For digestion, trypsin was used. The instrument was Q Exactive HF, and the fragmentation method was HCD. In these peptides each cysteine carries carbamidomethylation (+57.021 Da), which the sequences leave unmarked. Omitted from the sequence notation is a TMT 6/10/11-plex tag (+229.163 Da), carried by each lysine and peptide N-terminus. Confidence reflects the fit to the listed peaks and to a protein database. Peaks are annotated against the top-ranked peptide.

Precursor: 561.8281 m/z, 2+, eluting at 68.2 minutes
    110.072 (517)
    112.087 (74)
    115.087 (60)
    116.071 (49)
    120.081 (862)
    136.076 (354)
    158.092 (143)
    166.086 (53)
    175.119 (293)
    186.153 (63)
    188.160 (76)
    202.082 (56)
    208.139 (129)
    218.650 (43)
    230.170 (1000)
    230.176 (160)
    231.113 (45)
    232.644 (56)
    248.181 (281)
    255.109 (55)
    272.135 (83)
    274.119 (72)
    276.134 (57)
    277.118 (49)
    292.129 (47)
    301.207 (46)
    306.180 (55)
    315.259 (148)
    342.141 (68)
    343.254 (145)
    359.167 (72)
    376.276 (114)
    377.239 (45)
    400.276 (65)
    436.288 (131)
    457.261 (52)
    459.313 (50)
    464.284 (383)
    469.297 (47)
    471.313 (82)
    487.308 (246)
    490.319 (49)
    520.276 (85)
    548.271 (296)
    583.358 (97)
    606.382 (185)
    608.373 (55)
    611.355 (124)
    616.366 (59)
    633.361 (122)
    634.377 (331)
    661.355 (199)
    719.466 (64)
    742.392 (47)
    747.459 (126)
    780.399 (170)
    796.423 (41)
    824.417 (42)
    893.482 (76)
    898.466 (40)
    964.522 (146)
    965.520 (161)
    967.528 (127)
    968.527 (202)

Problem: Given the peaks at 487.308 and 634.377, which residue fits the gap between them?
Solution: The gap amounts to 147.069; the matching residue is phenylalanine (F) at residue mass 147.068.

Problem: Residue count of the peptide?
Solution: Number of residues: 8.

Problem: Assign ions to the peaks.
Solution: 230.170 -> tag ion, 120.081 -> F immonium, 634.377 -> b4+, 175.119 -> y1+, 487.308 -> b3+, 606.382 -> a4+, 780.399 -> y7+, 315.259 -> a1+, 343.254 -> b1+, 158.092 -> y1-NH3+, 747.459 -> b5+, 272.135 -> y2-NH3+, 112.087 -> R-NH3 immonium, 274.119 -> int(GSF-H2O), 359.167 -> y3-NH3+, 400.276 -> b2+, 719.466 -> a5+, 616.366 -> b4-H2O+, 459.313 -> a3+, 469.297 -> b3-H2O+, 292.129 -> int(GSF)

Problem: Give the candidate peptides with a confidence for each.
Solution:
  IGSFLSNR (confidence 0.99)

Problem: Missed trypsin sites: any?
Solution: No.